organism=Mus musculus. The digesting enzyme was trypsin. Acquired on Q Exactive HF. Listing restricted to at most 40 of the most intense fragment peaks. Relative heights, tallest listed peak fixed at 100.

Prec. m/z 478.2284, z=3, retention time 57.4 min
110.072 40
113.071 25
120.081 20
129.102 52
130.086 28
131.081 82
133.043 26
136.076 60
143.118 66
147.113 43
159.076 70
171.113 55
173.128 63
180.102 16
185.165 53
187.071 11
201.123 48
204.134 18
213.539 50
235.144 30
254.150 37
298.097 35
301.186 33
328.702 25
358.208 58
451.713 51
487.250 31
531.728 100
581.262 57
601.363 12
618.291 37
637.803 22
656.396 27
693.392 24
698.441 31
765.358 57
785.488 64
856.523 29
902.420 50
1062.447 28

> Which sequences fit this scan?
ASLVC(+57.02)HFMEGPGK
Probability: 99%

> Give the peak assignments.
531.728 -> y9++; 131.081 -> a2; 159.076 -> b2; 173.128 -> int SL-CO; 358.208 -> y4; 581.262 -> y10++; 765.358 -> y7; 129.102 -> y1-H2O; 451.713 -> y8++; 902.420 -> y8; 201.123 -> int SL; 147.113 -> y1; 110.072 -> Imm-H; 618.291 -> y6; 254.150 -> b3-H2O; 298.097 -> int C(+57.02)H; 301.186 -> y3; 487.250 -> y5; 1062.447 -> y9; 130.086 -> y1-NH3; 133.043 -> Imm-C(cam); 637.803 -> y11++; 120.081 -> Imm-F; 204.134 -> y2; 187.071 -> int EG

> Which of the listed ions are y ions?
y1, y2, y3, y4, y5, y6, y7, y8, y9, y10 and y11.